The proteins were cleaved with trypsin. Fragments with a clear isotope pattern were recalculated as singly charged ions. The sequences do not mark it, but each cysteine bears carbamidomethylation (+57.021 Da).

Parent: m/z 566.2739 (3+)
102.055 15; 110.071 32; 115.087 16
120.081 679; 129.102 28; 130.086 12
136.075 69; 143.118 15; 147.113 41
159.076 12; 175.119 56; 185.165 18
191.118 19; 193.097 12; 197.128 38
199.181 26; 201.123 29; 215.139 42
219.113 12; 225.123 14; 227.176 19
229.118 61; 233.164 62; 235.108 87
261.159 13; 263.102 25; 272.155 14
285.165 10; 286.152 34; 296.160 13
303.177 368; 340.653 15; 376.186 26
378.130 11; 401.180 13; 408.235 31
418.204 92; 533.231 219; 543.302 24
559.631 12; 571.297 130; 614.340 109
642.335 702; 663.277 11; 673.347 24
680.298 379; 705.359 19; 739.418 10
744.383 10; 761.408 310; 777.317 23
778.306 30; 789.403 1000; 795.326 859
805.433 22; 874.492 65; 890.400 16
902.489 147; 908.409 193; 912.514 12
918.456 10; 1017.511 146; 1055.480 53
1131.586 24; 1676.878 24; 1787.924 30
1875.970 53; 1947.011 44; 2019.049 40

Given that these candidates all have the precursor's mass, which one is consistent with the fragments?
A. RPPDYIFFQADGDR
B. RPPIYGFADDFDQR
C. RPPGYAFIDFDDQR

C, which is RPPGYAFIDFDDQR. Counting the matched b and y ions gives 2 for A, 8 for B and 16 for C.

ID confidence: very strong
Peaks accounted for: 120.08 [imm(F)], 136.08 [imm(Y)], 175.12 [y1], 191.12 [int. AF-28], 201.12 [int. ID-28], 219.11 [int. AF], 229.12 [int. ID], 233.16 [int. FI-28], 235.11 [int. YA], 261.16 [int. FI], 263.10 [int. DF], 285.17 [y2-18], 286.15 [b5(2+)], 303.18 [y2], 340.65 [y5(2+)], 376.19 [int. FID], 378.13 [int. DFD], 401.18 [y3-17], 408.24 [b4], 418.20 [y3], 533.23 [y4], 543.30 [a5], 571.30 [b5], 614.34 [a6], 642.34 [b6], 663.28 [y5-17], 680.30 [y5], 761.41 [a7], 777.32 [y6-18], 778.31 [y6-17], 789.40 [b7], 795.33 [y6], 874.49 [a8], 890.40 [y7-18], 902.49 [b8], 908.41 [y7], 1017.51 [b9], 1055.48 [y8]